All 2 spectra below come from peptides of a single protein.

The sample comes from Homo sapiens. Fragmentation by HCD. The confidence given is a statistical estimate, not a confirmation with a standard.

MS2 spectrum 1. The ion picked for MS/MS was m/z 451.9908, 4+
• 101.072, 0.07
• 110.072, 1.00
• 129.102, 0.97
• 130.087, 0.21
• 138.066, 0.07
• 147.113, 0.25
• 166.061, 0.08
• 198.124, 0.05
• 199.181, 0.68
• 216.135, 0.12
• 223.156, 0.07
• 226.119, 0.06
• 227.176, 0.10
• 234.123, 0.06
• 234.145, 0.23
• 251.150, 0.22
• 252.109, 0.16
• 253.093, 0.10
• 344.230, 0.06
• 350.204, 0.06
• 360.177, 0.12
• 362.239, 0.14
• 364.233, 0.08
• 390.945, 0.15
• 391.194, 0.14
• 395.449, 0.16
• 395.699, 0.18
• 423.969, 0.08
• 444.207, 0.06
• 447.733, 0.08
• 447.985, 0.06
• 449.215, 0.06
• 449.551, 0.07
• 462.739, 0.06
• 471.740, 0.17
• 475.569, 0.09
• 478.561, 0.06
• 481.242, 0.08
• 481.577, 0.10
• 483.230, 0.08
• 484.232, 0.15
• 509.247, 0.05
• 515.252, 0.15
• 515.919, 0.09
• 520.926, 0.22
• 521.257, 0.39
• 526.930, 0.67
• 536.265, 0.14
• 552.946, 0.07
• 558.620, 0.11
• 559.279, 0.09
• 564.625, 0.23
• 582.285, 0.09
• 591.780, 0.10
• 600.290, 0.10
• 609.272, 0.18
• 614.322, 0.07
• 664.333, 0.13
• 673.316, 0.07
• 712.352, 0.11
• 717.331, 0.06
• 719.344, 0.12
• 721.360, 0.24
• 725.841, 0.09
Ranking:
1) LLHNKQEGRDHDKSK, 0.99
Peaks accounted for:
147.113,y1
234.145,y2
362.239,y3
614.322,y5
471.740,y8++
536.265,y9++
600.290,y10++
664.333,y11++
721.360,y12++
481.242,y12+++
526.930,y13+++
395.449,y13++++
564.625,y14+++
227.176,b2
364.233,b3
129.102,y1-H2O
130.087,y1-NH3
216.135,y2-H2O
344.230,y3-H2O
462.739,y8-H2O++
591.780,y10-NH3++
712.352,y12-H2O++
199.181,a2
447.733,p-NH3++++
223.156,int. LH-CO
251.150,int. LH
252.109,int. HN
253.093,int. DH
101.072,imm Q
110.072,imm H
395.699,y13++++ isotope
447.985,p-NH3++++ isotope
481.577,y12+++ isotope

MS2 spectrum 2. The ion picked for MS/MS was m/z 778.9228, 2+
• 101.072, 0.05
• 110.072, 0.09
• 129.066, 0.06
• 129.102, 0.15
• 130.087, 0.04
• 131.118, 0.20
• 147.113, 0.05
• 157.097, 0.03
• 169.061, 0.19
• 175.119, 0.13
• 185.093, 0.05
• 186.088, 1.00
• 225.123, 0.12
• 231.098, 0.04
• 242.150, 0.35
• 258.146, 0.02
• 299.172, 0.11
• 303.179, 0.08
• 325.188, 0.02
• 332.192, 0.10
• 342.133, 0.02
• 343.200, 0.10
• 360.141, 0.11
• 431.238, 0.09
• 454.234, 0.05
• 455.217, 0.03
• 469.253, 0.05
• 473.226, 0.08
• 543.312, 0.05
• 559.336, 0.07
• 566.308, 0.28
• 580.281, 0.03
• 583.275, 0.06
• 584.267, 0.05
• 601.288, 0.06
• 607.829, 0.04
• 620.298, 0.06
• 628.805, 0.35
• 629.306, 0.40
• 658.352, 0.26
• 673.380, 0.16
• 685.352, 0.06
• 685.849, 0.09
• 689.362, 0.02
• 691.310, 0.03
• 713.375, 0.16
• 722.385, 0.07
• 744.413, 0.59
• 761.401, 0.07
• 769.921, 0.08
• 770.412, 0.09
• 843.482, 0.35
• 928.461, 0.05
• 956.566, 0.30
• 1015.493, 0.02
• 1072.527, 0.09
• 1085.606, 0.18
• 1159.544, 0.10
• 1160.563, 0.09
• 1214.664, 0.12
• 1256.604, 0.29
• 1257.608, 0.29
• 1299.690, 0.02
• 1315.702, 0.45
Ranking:
1) LQTEELVANKQQR, 0.99
Peaks accounted for:
175.119,y1
303.179,y2
431.238,y3
559.336,y4
673.380,y5
744.413,y6
843.482,y7
956.566,y8
1085.606,y9
543.312,y9++
1214.664,y10
607.829,y10++
1315.702,y11
658.352,y11++
722.385,y12++
242.150,b2
343.200,b3
601.288,b5
713.375,y12-H2O++
225.123,b2-NH3
325.188,b3-H2O
454.234,b4-H2O
455.217,b4-NH3
583.275,b5-H2O
584.267,b5-NH3
769.921,p-H2O++
770.412,p-NH3++
186.088,int. AN
231.098,int. TE
342.133,int. TEE-H2O
360.141,int. TEE
473.226,int. TEEL
101.072,imm Q

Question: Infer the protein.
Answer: Semenogelin-1 (SEMG1, P04279).

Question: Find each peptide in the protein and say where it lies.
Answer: LLHNKQEGRDHDKSK (106-120), LQTEELVANKQQR (196-208).

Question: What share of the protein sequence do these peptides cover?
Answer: Sequence coverage: 28/462 residues, 6%.